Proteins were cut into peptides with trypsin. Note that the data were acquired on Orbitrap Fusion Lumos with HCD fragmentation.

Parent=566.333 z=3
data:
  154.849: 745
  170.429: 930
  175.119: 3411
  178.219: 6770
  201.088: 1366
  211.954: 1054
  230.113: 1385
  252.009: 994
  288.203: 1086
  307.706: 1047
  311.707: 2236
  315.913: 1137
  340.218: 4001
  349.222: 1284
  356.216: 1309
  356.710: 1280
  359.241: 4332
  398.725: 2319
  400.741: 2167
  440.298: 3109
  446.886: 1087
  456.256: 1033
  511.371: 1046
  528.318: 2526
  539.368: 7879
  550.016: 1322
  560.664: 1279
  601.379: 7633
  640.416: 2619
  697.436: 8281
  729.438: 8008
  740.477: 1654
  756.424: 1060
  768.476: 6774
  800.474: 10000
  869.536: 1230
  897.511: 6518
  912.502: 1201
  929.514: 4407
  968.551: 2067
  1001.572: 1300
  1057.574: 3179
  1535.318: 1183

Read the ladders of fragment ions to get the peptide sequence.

At charge 3+, a precursor m/z of 566.333 gives a neutral mass of 1695.977 Da.

y-ion series, C-terminus onward, starting at 19.018 (water plus a proton):
y1 175.119: +156.101 = R
y2 288.203: +113.084 = L/I
y3 359.241: +71.038 = A
y ion 601.379: +242.138 = a gap consistent with E + L/I, or K + N
y ion 729.438: +128.059 = Q
y ion 800.474: +71.036 = A
y ion 929.514: +129.040 = E
y ion 1057.574: +128.060 = a gap consistent with Q, or A + G
From the last y ion to the whole peptide (MH+): 639.41 = an unread stretch

b series, N-terminal end first, starting from the mass of a proton (1.007):
b ion 440.298: +439.291 = an unread stretch
b ion 539.368: +99.070 = V
b ion 640.416: +101.048 = T
b ion 697.436: +57.020 = G
b ion 768.476: +71.040 = A
b ion 897.511: +129.035 = E
b ion 968.551: +71.040 = A

That gives [439.291]VTGAEAQ[242.138]ALR; these steps do not settle the rest. L stands for leucine or isoleucine, which have the same mass.

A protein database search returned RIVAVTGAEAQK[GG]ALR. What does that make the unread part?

RIVA weighs 439.291, for the gap of 439.291.
K[GG] weighs 242.138, for the gap of 242.138.
Peptide mass: 1695.974 Da (calculated).

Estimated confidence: 0.99
Annotated peaks:
- y6, 800.474
- b7, 697.436
- y5, 729.438
- b5, 539.368
- y4, 601.379
- b8, 768.476
- b9, 897.511
- y7, 929.514
- y3, 359.241
- b7-H2O++, 340.218
- y1, 175.119
- y9, 1057.574
- b4, 440.298
- b6, 640.416
- b6-H2O++, 311.707
- y6++, 400.741
- b10, 968.551
- a8, 740.477
- TGA internal, 230.113
- AE internal, 201.088
- b7++, 349.222
- y5-NH3++, 356.710
- y2, 288.203
- a5, 511.371
- y7-H2O++, 456.256